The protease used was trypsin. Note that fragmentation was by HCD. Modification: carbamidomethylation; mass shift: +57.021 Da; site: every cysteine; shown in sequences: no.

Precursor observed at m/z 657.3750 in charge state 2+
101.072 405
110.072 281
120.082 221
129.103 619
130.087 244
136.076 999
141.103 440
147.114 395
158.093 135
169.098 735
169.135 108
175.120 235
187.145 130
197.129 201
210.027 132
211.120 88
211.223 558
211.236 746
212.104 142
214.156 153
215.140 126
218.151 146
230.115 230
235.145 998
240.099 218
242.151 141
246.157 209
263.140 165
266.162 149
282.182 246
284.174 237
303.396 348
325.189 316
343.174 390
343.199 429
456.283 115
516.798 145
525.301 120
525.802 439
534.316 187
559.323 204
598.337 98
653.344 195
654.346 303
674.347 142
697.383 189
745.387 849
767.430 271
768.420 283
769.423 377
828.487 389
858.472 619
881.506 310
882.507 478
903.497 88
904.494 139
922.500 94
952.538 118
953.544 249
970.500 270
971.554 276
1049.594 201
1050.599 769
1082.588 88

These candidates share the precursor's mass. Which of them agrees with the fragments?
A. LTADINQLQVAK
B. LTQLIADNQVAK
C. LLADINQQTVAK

The peptide is LTQLIADNQVAK (B).

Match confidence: secure, 99%
Annotated peaks: immonium Q 101.072 | y1-H2O 129.103 | y1-NH3 130.087 | y1 147.114 | a2 187.145 | b2-H2O 197.129 | b2 215.140 | y2 218.151 | b3-H2O 325.189 | b3 343.199 | b4 456.283 | y5 559.323 | y6 674.347 | y7 745.387 | y8 858.472 | y9-H2O 953.544 | y9 971.554 | y10-NH3 1082.588